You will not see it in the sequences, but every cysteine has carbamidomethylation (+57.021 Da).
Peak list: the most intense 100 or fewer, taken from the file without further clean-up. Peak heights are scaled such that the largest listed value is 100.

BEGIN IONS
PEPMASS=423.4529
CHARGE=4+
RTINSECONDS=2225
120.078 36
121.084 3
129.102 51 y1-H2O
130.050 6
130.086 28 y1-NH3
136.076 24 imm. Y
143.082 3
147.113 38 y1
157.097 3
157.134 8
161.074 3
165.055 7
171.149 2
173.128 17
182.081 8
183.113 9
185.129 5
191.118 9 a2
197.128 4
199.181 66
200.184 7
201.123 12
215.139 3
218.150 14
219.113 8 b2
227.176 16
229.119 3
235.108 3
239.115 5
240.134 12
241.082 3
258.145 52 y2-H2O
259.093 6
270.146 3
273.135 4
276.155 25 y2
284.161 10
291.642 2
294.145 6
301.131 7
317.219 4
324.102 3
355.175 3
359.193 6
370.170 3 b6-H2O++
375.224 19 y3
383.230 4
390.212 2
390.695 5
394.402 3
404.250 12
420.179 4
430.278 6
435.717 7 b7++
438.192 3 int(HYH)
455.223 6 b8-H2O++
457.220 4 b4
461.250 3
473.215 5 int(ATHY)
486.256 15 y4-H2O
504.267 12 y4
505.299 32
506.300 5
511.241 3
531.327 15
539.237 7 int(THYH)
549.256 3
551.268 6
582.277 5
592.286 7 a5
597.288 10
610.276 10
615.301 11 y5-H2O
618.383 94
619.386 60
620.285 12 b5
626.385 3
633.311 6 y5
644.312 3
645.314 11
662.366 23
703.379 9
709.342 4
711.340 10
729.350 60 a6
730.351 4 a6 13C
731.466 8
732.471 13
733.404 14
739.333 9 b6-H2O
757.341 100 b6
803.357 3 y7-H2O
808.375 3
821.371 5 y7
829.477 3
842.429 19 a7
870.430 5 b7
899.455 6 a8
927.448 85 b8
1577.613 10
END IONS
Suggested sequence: FATHYHIGMEEVEK
Match confidence: almost certain
Not ruled out: nothing close
Modifications: none; Elemental formula: C76H111N19O23S; Precursor error: +0.2 ppm; Share of listed intensity explained: 48%; Backbone bonds with an ion: 11 of 13; Measured neutral mass: 1689.782 Da

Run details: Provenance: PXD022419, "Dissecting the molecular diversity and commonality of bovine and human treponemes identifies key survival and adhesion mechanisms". The sample: organism: Treponema phagedenis; material: cell pellet. enzyme=trypsin. Measured on Q Exactive.